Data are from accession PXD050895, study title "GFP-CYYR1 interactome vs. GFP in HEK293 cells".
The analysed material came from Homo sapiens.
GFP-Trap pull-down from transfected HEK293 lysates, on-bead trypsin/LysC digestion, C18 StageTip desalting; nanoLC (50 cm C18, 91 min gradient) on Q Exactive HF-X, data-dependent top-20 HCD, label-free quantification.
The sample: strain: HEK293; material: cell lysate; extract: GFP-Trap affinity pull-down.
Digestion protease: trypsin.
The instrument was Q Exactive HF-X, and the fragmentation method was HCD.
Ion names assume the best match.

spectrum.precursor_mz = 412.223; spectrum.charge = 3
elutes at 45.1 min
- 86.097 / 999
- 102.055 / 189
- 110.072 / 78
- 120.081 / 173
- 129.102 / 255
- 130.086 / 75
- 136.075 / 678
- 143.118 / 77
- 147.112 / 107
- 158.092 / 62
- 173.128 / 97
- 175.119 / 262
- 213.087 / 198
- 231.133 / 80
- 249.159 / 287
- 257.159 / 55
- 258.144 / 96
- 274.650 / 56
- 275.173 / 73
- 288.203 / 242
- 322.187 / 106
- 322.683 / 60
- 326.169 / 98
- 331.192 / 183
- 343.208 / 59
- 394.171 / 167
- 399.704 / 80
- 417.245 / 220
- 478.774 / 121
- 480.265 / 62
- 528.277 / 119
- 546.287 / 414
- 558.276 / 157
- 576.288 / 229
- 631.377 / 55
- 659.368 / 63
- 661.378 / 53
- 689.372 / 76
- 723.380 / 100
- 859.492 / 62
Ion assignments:
86.097: imm L/I
546.287: y4
175.119: y1
288.203: y2
576.288: b6
417.245: y3
102.055: imm E
120.081: imm F
558.276: b6-H2O
528.277: y4-H2O
689.372: b7
659.368: y5
158.092: y1-NH3
661.378: a7
Ranked matches:
#1 AGRGFSLEELR - 99%
Formula: C53H87N17O17
Bond coverage: 5 of 10
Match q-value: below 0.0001
Organism: Homo sapiens
Precursor neutral mass: 1233.647 Da
Order taken from the database: A1-S6